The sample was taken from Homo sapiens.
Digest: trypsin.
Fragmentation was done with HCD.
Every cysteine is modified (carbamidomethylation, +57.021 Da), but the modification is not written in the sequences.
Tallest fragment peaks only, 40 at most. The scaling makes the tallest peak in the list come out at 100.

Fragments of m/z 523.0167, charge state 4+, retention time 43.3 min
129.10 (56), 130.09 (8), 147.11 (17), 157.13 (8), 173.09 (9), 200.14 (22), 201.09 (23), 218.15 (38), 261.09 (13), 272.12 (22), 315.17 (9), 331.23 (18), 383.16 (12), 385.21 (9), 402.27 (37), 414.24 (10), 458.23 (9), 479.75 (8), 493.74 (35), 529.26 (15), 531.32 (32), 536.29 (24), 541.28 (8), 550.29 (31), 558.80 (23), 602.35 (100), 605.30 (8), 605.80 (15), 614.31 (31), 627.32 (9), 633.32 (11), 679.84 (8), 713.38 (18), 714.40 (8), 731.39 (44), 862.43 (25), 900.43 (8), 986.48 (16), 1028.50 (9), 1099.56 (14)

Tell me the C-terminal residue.
K, lysine.

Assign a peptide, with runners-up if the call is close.
AKDVDKEEALQMEAEALAK
Confidence in the match: 99%

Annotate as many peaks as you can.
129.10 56 y1-H2O
130.09 8 y1-NH3
147.11 17 y1
157.13 8 ?
173.09 9 EA-CO internal
200.14 22 b2
201.09 23 EA internal
218.15 38 y2
261.09 13 ME internal
272.12 22 AEA internal
315.17 9 b3
331.23 18 y3
383.16 12 ?
385.21 9 AEAL internal
402.27 37 y4
414.24 10 b4
458.23 9 b8²⁺
479.75 8 ?
493.74 35 b9²⁺
529.26 15 b5
531.32 32 y5
536.29 24 ?
541.28 8 b10-H2O²⁺
550.29 31 b10²⁺
558.80 23 ?
602.35 100 y6
605.30 8 b11-H2O²⁺
605.80 15 b11-NH3²⁺
614.31 31 b11²⁺
627.32 9 ?
633.32 11 ?
679.84 8 b12²⁺
713.38 18 y7-H2O
714.40 8 ?
731.39 44 y7
862.43 25 y8
900.43 8 ?
986.48 16 b9
1028.50 9 ?
1099.56 14 b10

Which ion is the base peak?
m/z 602.35, ion y6, the last 6 residues (AEALAK), charge 1+.

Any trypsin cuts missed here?
The number of missed sites is 2: after K2 and K6.

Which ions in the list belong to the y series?
y1, y2, y3, y4, y5, y6, y7 and y8.